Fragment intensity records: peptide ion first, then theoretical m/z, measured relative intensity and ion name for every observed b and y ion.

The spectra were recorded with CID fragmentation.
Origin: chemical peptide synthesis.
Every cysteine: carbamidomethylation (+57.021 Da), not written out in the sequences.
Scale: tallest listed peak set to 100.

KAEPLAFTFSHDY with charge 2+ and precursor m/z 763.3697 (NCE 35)
297.108 3 y(2)
329.182 12 b(3)
385.161 1 y(6)++
429.740 2 b(8)++
434.167 10 y(3)
458.695 2 y(7)++
494.214 2 y(8)++
503.274 2 b(9)++
521.199 11 y(4)
539.319 10 b(5)
546.790 1 b(10)++
550.756 2 y(9)++
599.282 7 y(10)++
610.356 17 b(6)
615.319 19 b(11)++
663.804 9 y(11)++
668.267 13 y(5)
672.833 100 b(12)++
699.322 9 y(12)++
757.424 4 b(7)
769.315 8 y(6)
858.472 11 b(8)
916.384 26 y(7)
987.421 17 y(8)
1005.540 18 b(9)
1092.572 16 b(10)
1100.505 3 y(9)
1197.557 50 y(10)
1229.631 4 b(11)
1326.600 8 y(11)
1397.637 11 y(12)

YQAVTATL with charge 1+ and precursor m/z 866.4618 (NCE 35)
292.129 18 b(2)
363.166 26 b(3)
405.234 4 y(4)
462.235 34 b(4)
504.303 8 y(5)
563.282 20 b(5)
575.340 16 y(6)
634.320 100 b(6)
735.367 69 b(7)

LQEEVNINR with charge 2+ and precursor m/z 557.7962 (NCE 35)
175.119 44 y(1)
242.150 35 b(2)
289.162 14 y(2)
371.193 21 b(3)
372.704 1 y(6)++
402.246 9 y(3)
437.225 4 y(7)++
500.235 11 b(4)
501.254 11 y(8)++
516.289 36 y(4)
599.304 8 b(5)
615.357 19 y(5)
713.346 4 b(6)
744.400 23 y(6)
826.430 7 b(7)
873.442 100 y(7)
940.473 4 b(8)

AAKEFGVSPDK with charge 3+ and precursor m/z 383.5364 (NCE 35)
136.092 1 b(3)++
143.081 6 b(2)
147.113 3 y(1)
180.100 3 y(3)++
200.613 1 b(4)++
223.616 35 y(4)++
262.140 2 y(2)
271.176 3 b(3)
273.150 10 y(5)++
274.147 2 b(5)++
301.661 2 y(6)++
302.658 7 b(6)++
352.192 43 b(7)++
359.193 39 y(3)
375.195 3 y(7)++
395.708 12 b(8)++
400.219 1 b(4)
444.235 2 b(9)++
446.225 100 y(4)
501.748 4 b(10)++
503.764 38 y(9)++
539.282 13 y(10)++
545.293 9 y(5)
547.287 6 b(5)
602.314 4 y(6)
604.309 30 b(6)
703.377 15 b(7)
790.409 1 b(8)

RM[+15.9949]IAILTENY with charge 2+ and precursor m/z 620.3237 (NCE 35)
182.081 11 y(1)
296.124 28 y(2)
304.144 2 b(2)
357.720 11 b(6)++
408.244 19 b(7)++
417.228 7 b(3)
425.167 23 y(3)
472.765 8 b(8)++
488.265 16 b(4)
526.214 41 y(4)
529.787 100 b(9)++
601.349 91 b(5)
639.298 45 y(5)
714.433 75 b(6)
752.383 16 y(6)
815.481 35 b(7)
823.420 4 y(7)
944.523 51 b(8)
1058.566 17 b(9)

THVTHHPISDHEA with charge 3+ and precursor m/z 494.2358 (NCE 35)
219.098 3 y(2)
239.114 26 b(2)
336.153 1 y(6)++
338.182 13 b(3)
356.156 4 y(3)
357.178 23 b(6)++
384.680 51 y(7)++
439.230 3 b(4)
453.209 19 y(8)++
462.246 10 b(8)++
471.183 36 y(4)
521.739 9 y(9)++
558.215 20 y(5)
563.275 17 b(10)++
572.263 20 y(10)++
576.289 22 b(5)
621.797 100 y(11)++
631.805 32 b(11)++
671.299 3 y(6)
690.326 3 y(12)++
696.326 4 b(12)++
713.348 25 b(6)
768.352 41 y(7)
905.411 4 y(8)
1125.544 3 b(10)

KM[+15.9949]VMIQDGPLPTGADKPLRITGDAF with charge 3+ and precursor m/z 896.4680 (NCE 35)
409.172 1 y(4)
431.712 1 b(7)++
495.274 3 y(9)++
506.247 3 b(4)
508.749 1 b(9)++
510.219 1 y(5)
559.322 17 y(10)++
565.291 1 b(10)++
613.817 3 b(11)++
616.835 3 y(11)++
619.331 7 b(5)
623.304 3 y(6)
652.354 4 y(12)++
664.341 1 b(12)++
680.865 4 y(13)++
692.852 3 b(13)++
728.370 4 b(14)++
731.388 11 y(14)++
747.389 8 b(6)
779.405 44 y(7)
836.457 8 y(16)++
849.931 4 b(16)++
862.416 42 b(7)
884.983 8 y(17)++
913.494 100 y(18)++
919.438 6 b(8)
955.000 1 b(18)++
971.007 21 y(19)++
989.541 43 y(9)
1016.490 3 b(9)
1033.050 4 b(19)++
1035.037 10 y(20)++
1089.592 4 b(20)++
1091.579 24 y(21)++
1117.636 11 y(10)
1129.574 28 b(10)
1140.116 8 b(21)++
1157.099 14 y(22)++
1206.633 19 y(23)++
1226.627 1 b(11)
1232.663 6 y(11)
1261.659 6 b(24)++
1280.151 29 y(24)++
1303.700 3 y(12)
1360.722 6 y(13)
1384.696 1 b(13)
1461.770 3 y(14)
1558.822 10 y(15)
1570.760 8 b(15)
1825.981 3 y(18)

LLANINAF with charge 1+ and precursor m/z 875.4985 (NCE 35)
298.213 1 b(3)
351.166 4 y(3)
412.255 23 b(4)
464.250 7 y(4)
525.340 39 b(5)
578.293 10 y(5)
639.382 26 b(6)
649.330 15 y(6)
710.420 100 b(7)
762.414 2 y(7)

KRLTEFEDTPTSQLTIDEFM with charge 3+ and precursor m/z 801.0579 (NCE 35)
297.127 7 y(2)
510.261 7 b(8)++
541.196 4 y(4)
560.785 16 b(9)++
609.312 2 b(10)++
628.378 1 b(5)
654.280 4 y(5)
659.836 6 b(11)++
703.352 7 b(12)++
755.328 6 y(6)
767.381 15 b(13)++
775.446 2 b(6)
823.923 22 b(14)++
868.412 4 y(7)
874.447 16 b(15)++
930.989 37 b(16)++
988.502 15 b(17)++
996.471 2 y(8)
1019.516 1 b(8)
1053.023 100 b(18)++
1120.563 2 b(9)
1281.603 5 y(11)

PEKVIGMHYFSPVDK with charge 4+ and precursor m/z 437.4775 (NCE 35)
147.113 7 y(1)
227.103 11 b(2)
229.634 18 y(4)++
262.140 12 y(2)
273.150 5 y(5)++
284.179 14 b(5)++
298.162 5 b(8)+++
312.689 13 b(6)++
331.499 2 y(8)+++
346.684 4 y(6)++
352.516 21 b(9)+++
355.198 6 b(3)
361.208 12 y(3)
375.180 2 y(9)+++
378.210 2 b(7)++
394.187 2 y(10)+++
401.539 38 b(10)+++
428.216 35 y(7)++
430.550 22 b(11)+++
431.881 2 y(11)+++
446.739 68 b(8)++
454.266 12 b(4)
458.261 62 y(4)
462.901 9 b(12)+++
464.904 2 y(12)+++
496.745 8 y(8)++
507.603 6 y(13)+++
528.271 85 b(9)++
534.266 18 b(14)+++
545.293 100 y(5)
550.617 12 y(14)+++
562.266 6 y(9)++
567.350 2 b(5)
590.776 32 y(10)++
601.805 20 b(10)++
645.321 65 b(11)++
647.318 14 y(11)++
692.361 26 y(6)
693.847 12 b(12)++
696.853 3 y(12)++
743.382 7 b(13)++
755.412 1 b(7)
855.425 5 y(7)

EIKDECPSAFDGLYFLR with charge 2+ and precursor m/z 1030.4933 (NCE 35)
371.229 2 b(3)
435.271 8 y(3)
486.256 5 b(4)
515.729 3 b(9)++
598.335 16 y(4)
615.298 6 b(5)
646.777 2 b(11)++
711.419 2 y(5)
723.348 2 y(12)++
768.440 100 y(6)
775.329 12 b(6)
787.869 5 y(13)++
813.361 3 b(14)++
872.382 2 b(7)
883.467 19 y(7)
909.430 49 y(15)++
959.414 3 b(8)
965.972 27 y(16)++
1101.573 10 y(9)
1177.519 3 b(10)
1188.605 7 y(10)
1285.658 82 y(11)
1292.546 34 b(11)
1445.688 30 y(12)
1462.652 4 b(13)
1574.731 14 y(13)
1625.715 3 b(14)
1689.758 14 y(14)
1772.784 1 b(15)
1885.868 2 b(16)